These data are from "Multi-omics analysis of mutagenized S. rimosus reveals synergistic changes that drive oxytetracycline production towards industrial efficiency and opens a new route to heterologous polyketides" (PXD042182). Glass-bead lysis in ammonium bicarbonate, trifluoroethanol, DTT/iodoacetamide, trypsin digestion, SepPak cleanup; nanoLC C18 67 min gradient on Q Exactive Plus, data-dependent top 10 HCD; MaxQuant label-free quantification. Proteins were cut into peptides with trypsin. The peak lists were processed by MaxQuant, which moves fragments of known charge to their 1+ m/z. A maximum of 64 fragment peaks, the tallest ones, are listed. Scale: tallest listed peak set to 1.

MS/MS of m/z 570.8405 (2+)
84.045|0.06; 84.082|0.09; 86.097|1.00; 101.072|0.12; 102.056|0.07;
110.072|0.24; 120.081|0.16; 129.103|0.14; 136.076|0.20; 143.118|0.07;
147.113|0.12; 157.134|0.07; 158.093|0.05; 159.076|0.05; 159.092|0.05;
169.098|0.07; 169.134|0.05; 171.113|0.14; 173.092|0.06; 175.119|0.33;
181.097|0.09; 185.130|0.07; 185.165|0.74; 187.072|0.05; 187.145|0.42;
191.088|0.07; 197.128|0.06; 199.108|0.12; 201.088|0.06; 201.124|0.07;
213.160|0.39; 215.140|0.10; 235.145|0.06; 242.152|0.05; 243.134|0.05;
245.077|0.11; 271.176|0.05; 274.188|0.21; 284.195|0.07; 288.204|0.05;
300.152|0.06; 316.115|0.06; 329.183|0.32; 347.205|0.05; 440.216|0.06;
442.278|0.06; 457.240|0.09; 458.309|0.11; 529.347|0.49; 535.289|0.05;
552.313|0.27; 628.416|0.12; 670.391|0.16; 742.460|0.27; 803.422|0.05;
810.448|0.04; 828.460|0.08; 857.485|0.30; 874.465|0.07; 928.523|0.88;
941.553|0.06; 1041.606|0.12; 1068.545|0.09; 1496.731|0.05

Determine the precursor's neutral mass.
1139.666 Da, the result of (m/z minus 1.00728) times 2.

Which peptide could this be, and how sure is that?
VLADNVAAVLR (0.99)

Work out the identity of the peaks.
86.097 (imm(L/I)); 143.118 (VA-CO internal); 157.134 (LA-CO internal); 158.093 (y1-NH3); 159.076 (AD-CO internal); 171.113 (VA internal); 175.119 (y1); 185.130 (LA internal); 185.165 (a2); 187.072 (AD internal); 213.160 (b2); 242.152 (VAA internal); 271.176 (y2-NH3); 284.195 (b3); 288.204 (y2); 458.309 (y4); 529.347 (y5); 628.416 (y6); 742.460 (y7); 857.485 (y8); 928.523 (y9); 1041.606 (y10)

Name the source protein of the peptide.
NADH dehydrogenase-like protein (SRIMR7_21370, A0ABY3Z3K9), residues 349 to 359.

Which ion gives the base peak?
Ion: imm(L/I). m/z: 86.097. Corresponds to the immonium ion of leucine or isoleucine.

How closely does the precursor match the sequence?
The error is +0.2 ppm relative to the theoretical m/z of 570.8404.

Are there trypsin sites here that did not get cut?
It has none.